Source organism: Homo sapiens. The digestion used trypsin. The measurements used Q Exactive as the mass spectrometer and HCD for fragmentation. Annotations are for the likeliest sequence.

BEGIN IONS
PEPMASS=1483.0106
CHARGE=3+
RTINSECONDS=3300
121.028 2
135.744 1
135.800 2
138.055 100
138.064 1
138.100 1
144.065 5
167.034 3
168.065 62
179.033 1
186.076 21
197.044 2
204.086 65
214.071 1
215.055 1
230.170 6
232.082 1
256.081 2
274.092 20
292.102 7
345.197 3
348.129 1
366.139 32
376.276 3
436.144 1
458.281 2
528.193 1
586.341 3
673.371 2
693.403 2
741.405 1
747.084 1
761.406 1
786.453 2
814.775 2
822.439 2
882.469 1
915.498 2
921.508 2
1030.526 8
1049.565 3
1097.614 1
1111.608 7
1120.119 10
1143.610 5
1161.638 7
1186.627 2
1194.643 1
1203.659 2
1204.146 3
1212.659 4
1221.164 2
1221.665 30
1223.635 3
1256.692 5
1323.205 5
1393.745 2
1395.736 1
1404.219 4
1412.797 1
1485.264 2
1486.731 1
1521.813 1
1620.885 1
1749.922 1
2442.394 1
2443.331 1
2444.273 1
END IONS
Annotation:
376.276 → y1 +K(tmt)
345.197 → b1 +(tmt)-D
458.281 → b2 +L
586.341 → b3 +Q
673.371 → b4 +S
786.453 → b5 +L
915.498 → b6 +E
1030.526 → b7 +D
1143.610 → b8 +I
1256.692 → b9 +L
1393.745 → b10 +H
1521.813 → b11 +Q
761.406 → b11^2+
1620.885 → b12 +V
1749.922 → b13 +E
882.469 → y13-18^2+
138.055 → oxonium HexNAc fragment
144.065 → oxonium HexNAc fragment
168.065 → oxonium HexNAc-2H2O
186.076 → oxonium HexNAc-H2O
204.086 → oxonium HexNAc
274.092 → oxonium NeuAc-H2O
292.102 → oxonium NeuAc
366.139 → oxonium HexHexNAc
528.193 → oxonium Hex2HexNAc
747.084 → Y0^3+
814.775 → Y1^3+
1120.119 → Y0^2+
1221.665 → Y1^2+
1323.205 → Y2^2+
1404.219 → Y3^2+
1485.264 → Y4^2+
230.170 → tag ion
Possible identities:
#1 (tmt)-DLQSLEDILHQVENK(tmt) carrying about 2206 Da of N-glycan of unsettled composition, taking the precursor as the M+2 isotope peak (highly likely)
Neutral mass: 4446.010 Da